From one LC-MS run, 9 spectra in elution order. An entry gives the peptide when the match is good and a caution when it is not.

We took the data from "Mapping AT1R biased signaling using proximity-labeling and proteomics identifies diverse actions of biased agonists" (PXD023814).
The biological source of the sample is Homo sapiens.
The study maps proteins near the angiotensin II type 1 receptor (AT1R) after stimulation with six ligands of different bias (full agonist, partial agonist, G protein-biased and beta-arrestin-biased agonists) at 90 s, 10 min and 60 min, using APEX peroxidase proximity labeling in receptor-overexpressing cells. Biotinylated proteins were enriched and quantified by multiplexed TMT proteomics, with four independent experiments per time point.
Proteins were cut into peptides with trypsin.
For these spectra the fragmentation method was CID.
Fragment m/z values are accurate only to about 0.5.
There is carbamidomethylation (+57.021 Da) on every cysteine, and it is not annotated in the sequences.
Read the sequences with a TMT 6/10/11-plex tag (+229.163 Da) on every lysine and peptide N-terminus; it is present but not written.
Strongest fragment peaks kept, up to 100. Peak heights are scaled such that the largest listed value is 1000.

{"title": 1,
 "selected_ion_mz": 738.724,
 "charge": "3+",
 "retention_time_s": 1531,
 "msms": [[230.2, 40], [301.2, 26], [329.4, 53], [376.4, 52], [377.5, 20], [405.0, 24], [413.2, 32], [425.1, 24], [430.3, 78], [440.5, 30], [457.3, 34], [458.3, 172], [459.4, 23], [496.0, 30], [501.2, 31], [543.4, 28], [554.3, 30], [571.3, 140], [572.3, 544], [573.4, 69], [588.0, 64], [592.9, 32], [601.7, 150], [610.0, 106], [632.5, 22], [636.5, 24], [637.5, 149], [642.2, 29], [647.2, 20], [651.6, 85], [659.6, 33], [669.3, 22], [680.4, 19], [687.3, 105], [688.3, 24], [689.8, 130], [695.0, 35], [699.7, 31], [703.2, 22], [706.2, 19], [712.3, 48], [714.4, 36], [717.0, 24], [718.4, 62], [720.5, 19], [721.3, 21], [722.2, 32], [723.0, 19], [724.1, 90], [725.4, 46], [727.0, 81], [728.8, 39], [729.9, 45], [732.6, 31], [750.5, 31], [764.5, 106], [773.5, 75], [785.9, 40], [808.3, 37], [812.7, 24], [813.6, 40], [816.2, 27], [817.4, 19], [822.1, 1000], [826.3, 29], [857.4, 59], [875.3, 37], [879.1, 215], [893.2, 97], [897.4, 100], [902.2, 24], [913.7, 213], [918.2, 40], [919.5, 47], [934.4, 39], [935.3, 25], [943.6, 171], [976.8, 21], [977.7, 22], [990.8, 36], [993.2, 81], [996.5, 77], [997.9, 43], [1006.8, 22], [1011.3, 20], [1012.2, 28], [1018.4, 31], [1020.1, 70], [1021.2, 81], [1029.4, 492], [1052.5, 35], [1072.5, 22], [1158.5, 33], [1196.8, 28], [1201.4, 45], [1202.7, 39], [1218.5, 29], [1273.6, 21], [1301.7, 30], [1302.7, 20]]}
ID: none found

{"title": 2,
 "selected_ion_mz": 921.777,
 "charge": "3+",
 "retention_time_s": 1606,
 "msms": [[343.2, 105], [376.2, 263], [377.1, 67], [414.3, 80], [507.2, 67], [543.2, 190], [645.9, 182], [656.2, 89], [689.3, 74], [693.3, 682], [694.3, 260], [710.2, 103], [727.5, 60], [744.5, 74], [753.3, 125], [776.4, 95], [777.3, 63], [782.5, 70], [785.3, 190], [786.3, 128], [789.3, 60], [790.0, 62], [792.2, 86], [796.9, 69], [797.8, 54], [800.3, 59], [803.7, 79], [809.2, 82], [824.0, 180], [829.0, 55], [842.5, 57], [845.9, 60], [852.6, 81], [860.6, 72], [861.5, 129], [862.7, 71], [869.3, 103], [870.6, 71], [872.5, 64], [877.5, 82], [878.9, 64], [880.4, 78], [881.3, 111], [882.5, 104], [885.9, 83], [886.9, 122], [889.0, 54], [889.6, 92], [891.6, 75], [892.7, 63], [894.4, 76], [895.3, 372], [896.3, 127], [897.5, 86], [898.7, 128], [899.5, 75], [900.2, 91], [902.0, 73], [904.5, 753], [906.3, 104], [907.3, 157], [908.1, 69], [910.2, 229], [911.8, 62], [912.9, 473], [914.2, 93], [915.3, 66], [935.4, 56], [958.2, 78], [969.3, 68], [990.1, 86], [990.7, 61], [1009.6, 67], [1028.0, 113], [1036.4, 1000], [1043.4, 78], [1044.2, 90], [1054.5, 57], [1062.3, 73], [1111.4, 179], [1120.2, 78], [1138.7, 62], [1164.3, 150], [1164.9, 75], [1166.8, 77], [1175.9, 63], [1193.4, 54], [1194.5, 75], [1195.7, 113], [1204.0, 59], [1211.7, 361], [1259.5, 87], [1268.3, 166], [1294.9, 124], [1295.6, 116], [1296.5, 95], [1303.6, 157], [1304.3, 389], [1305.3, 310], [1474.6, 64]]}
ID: not identified

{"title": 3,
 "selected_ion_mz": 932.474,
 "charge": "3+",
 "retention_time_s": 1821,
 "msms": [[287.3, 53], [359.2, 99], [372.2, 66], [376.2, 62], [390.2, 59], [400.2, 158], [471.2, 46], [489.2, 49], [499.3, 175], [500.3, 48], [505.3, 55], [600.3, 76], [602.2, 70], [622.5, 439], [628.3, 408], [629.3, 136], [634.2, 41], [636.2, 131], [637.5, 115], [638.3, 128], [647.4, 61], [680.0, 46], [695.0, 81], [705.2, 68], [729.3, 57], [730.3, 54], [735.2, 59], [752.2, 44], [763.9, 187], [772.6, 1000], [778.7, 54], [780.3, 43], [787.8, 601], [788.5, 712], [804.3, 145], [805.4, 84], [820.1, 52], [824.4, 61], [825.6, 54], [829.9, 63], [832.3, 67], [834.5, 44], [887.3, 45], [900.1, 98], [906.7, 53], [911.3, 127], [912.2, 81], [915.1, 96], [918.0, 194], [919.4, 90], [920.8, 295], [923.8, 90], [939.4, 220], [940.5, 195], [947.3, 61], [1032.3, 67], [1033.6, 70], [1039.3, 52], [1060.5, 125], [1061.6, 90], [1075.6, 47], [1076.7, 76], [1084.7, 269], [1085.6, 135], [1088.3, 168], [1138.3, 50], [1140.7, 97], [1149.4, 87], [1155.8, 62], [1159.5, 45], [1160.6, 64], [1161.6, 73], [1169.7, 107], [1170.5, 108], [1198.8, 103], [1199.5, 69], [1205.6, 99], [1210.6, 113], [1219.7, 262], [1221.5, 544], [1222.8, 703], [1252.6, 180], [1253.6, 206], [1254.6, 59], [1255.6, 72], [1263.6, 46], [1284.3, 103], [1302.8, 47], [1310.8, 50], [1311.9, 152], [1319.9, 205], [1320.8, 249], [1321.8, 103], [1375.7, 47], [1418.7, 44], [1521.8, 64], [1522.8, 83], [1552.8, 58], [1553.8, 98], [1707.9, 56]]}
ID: no confident match

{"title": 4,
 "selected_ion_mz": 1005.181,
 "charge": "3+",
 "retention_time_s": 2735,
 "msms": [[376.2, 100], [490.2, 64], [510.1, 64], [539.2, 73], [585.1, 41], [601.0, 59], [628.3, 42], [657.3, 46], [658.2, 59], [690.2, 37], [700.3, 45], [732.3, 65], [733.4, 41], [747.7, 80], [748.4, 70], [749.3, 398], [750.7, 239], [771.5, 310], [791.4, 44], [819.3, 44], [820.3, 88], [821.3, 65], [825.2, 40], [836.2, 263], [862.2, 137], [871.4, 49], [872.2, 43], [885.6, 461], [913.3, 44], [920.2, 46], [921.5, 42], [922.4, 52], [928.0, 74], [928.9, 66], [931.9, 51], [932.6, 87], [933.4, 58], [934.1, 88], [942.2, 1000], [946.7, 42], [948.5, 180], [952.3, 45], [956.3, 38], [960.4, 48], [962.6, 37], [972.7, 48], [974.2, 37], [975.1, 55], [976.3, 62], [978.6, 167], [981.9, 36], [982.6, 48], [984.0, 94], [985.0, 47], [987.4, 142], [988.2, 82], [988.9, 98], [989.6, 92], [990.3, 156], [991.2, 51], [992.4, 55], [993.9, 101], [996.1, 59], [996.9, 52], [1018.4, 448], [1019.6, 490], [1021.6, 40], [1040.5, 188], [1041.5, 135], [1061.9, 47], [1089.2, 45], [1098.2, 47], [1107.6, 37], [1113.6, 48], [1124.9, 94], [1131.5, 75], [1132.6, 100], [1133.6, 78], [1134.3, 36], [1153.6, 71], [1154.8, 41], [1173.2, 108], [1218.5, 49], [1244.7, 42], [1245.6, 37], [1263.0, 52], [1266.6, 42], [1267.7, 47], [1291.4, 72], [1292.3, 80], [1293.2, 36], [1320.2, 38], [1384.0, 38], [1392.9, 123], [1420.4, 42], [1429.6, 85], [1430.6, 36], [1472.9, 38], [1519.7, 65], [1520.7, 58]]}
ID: MENQSENNDIDEVIIPTAPLYK and a sodium ion in place of a proton (+21.982 Da), position not fixed by the fragments
Confidence: very likely
Taxon: Homo sapiens
Peak identities:
b14²⁺	942.2
b13²⁺	885.6
y7	1018.4
y4	749.3
b11²⁺	771.5
b12²⁺	836.2
b6	948.5
y13²⁺	862.2
y1	376.2
b15-H2O²⁺	989.6
y5	820.3
y8	1131.5
y2	539.2
b9	1291.4
b4	732.3
b2	490.2
y8-H2O	1113.6
b5	819.3
y6	921.5
y9	1244.7
y11	1472.9
y9+i	1245.6

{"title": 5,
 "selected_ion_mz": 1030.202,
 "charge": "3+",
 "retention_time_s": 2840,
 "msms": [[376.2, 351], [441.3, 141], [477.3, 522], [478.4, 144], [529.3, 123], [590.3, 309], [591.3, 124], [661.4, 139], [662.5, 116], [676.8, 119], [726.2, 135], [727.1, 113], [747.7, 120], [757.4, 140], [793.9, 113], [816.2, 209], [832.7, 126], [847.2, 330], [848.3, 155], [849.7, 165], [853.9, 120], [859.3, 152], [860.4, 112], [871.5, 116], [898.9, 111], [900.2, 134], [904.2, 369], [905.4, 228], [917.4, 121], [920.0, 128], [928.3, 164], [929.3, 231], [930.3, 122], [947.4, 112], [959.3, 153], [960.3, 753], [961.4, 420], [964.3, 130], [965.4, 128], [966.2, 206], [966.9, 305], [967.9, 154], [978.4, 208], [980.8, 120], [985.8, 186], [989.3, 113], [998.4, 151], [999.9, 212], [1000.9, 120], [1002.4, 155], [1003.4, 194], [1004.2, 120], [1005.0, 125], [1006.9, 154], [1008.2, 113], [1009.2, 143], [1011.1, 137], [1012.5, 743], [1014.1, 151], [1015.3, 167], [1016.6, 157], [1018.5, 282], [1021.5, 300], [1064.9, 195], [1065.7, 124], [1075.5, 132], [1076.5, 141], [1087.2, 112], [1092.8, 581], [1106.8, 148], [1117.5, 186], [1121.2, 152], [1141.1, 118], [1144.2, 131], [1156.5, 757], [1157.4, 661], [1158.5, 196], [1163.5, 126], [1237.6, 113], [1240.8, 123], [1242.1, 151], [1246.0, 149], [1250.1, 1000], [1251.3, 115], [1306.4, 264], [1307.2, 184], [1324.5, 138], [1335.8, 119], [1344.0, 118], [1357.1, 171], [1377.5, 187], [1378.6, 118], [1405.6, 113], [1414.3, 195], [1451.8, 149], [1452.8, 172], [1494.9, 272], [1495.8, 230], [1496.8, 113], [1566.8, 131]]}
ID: TGDESGALPVPQESIMEN(+0.98)VDQAITK
Confidence: toss-up
Other candidates: TGDESGALPVPQ(+0.98)ESIMENVDQAITK (long shot); TGDESGALPVPQESIMENVDQAITK at M+1 (long shot); TGDESGALPVPQESIMENVDQ(+0.98)AITK (long shot)
Taxon: Homo sapiens
Peak identities (first sequence):
b22²⁺	1250.1
b10	1156.5
b8	960.3
b10+i	1157.4
b19²⁺	1092.8
y2	477.3
b8+i	961.4
y6	904.2
y1	376.2
b7	847.2
y3	590.3
y15²⁺	966.9
y6+i	905.4
y17²⁺	1064.9
y7	1003.4
b17²⁺	985.8
b24²⁺	1357.1
y16²⁺	1016.6
b7+i	848.3
y2+i	478.4
y4	661.4
y3+i	591.3

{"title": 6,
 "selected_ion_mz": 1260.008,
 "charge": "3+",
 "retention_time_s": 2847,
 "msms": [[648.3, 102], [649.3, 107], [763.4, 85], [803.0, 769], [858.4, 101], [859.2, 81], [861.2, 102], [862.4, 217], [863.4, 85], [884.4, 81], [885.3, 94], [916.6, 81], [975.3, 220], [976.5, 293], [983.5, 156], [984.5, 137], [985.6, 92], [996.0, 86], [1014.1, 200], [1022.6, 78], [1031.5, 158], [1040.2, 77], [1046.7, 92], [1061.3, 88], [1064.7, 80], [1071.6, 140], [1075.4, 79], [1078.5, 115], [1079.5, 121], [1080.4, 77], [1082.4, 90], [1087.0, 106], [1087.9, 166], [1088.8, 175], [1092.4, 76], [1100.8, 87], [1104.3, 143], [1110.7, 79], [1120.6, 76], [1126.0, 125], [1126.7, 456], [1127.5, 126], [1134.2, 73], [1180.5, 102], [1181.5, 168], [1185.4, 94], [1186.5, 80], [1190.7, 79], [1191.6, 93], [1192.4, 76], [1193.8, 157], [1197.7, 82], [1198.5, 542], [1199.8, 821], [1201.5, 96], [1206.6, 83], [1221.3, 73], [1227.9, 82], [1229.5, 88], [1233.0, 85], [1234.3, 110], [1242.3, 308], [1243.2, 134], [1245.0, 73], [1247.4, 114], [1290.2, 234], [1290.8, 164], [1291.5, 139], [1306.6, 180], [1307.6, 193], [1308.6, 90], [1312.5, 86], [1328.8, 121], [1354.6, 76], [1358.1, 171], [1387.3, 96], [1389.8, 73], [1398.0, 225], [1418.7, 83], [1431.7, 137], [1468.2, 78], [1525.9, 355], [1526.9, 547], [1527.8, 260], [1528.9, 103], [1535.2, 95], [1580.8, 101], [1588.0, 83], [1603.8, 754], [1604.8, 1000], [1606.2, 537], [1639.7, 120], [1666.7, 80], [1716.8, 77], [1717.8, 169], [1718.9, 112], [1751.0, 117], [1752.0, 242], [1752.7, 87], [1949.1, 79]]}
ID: EPEVTVVSQPTEPQPVLIPSIN(+0.98)INSDSGENK at M+1
Confidence: toss-up
Other candidates: EPEVTVVSQPTEPQPVLIPSININ(+0.98)SDSGENK at M+1 (long shot); EPEVTVVSQPTEPQPVLIPSININSDSGEN(+0.98)K at M+1 (long shot)
Taxon: Homo sapiens
Peak identities (first sequence):
y13	1604.8
y13²⁺	803.0
b9	1198.5
y19²⁺	1126.7
b12	1525.9
y22²⁺	1290.2
y24²⁺ or b24-H2O²⁺	1398.0
y17²⁺	1014.1
y10	1307.6
y14	1717.8
b7	983.5
y8	1079.5
b14	1751.0
y14+i	1718.9
y20²⁺	1191.6
y10+i	1308.6
y5	763.4
b6	884.4
y8+i	1080.4
y23²⁺	1354.6

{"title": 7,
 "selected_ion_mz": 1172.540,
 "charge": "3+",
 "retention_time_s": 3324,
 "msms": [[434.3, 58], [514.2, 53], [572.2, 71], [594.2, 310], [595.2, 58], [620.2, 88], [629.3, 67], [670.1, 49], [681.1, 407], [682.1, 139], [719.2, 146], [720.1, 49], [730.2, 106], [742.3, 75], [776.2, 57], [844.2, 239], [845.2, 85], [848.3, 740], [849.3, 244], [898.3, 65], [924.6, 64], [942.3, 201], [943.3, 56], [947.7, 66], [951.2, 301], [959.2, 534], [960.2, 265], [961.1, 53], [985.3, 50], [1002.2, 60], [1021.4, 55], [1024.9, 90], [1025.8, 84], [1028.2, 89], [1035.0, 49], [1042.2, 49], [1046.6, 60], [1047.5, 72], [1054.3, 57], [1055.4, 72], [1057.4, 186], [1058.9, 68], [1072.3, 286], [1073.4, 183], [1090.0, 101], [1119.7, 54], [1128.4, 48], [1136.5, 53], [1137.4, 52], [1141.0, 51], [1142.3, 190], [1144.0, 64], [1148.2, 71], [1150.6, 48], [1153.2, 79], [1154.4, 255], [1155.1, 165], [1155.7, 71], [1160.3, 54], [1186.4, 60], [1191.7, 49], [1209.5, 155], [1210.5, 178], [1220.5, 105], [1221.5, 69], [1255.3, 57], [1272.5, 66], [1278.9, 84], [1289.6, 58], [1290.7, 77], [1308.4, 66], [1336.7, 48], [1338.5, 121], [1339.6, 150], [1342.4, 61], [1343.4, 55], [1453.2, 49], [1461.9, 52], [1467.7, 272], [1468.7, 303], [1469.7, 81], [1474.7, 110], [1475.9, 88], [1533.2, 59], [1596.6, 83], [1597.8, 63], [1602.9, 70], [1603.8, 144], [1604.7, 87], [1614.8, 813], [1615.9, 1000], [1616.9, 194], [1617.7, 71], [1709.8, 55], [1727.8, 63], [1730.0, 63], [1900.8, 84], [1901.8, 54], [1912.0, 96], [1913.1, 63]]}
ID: NVEFEPTYEEFPSLESDSLLDYSCMQR at M+1
Confidence: near certain
Modifications: only the fixed ones; Calculated mass: 3513.5795 Da; Taxon: Homo sapiens
Peak identities:
b11+i	1615.9
b11	1614.8
b5	848.3
y7	959.2
y5	681.1
y4	594.2
b10+i	1468.7
y16²⁺	951.2
y8	1072.3
b10	1467.7
y7+i	960.2
b5+i	849.3
y6	844.2
y8+i	1073.4
b8	1209.5
b4	719.2
y13	1603.8
y5+i	682.1
b9	1338.5
y12	1474.7
b14	1912.0
y17²⁺	1024.9
y12+i	1475.9
y13+i	1604.7
y6+i	845.2
b20²⁺	1278.9
y16	1900.8
b11-H2O	1596.6
b3	572.2
y10	1272.5
b11-H2O+i	1597.8
b14+i	1913.1
b7	1046.6
y4+i	595.2
y8-H2O	1054.3
y16+i	1901.8
b4+i	720.1

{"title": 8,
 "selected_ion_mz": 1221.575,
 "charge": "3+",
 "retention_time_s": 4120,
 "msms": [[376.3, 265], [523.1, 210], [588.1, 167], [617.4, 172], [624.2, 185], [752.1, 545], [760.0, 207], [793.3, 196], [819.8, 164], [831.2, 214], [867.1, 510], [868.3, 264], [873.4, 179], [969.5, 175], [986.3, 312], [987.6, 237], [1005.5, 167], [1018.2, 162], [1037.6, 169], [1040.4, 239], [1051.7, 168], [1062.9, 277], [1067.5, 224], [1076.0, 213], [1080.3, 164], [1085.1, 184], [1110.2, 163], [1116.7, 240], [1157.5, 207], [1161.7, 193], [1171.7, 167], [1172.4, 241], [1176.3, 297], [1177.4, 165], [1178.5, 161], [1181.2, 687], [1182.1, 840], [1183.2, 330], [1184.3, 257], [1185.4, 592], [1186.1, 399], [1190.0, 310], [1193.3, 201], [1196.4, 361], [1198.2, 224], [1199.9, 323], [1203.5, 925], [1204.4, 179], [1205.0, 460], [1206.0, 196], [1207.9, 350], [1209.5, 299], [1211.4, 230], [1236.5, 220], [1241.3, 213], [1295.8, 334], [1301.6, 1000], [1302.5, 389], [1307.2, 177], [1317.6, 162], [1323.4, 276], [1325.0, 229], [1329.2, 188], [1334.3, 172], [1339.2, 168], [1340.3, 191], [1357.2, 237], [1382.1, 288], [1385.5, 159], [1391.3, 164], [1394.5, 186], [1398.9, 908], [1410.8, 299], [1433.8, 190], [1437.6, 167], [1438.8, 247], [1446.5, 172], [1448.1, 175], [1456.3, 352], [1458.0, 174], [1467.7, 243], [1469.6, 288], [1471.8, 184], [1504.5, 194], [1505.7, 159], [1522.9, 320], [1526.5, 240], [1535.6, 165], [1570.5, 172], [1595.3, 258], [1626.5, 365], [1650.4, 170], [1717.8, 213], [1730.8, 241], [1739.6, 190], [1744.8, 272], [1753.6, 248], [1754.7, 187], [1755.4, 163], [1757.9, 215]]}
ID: not identified

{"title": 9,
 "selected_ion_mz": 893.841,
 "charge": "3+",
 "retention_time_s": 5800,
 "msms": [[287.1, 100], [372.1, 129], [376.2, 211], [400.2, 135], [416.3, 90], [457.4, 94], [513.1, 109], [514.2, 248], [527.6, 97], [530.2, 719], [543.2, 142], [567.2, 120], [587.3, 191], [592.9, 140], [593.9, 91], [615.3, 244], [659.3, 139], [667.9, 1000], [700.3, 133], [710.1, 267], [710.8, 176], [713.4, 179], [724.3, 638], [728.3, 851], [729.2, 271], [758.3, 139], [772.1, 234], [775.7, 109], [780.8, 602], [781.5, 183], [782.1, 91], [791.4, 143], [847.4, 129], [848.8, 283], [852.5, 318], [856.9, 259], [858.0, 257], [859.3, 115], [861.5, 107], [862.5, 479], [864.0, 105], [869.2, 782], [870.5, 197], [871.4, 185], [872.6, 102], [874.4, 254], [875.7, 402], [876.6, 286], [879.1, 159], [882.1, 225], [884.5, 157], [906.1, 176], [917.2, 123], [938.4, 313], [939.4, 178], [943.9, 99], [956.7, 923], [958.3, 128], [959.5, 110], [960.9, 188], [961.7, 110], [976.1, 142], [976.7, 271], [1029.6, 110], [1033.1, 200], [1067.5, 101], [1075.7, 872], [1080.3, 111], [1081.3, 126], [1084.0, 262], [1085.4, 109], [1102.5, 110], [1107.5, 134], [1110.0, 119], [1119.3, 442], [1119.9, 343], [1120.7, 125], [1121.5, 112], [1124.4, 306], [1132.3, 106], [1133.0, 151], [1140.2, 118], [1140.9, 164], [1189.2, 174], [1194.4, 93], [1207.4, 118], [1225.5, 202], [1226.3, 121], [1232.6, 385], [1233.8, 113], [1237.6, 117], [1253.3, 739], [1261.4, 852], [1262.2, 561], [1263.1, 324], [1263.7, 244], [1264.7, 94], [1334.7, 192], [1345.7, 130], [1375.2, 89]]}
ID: no confident match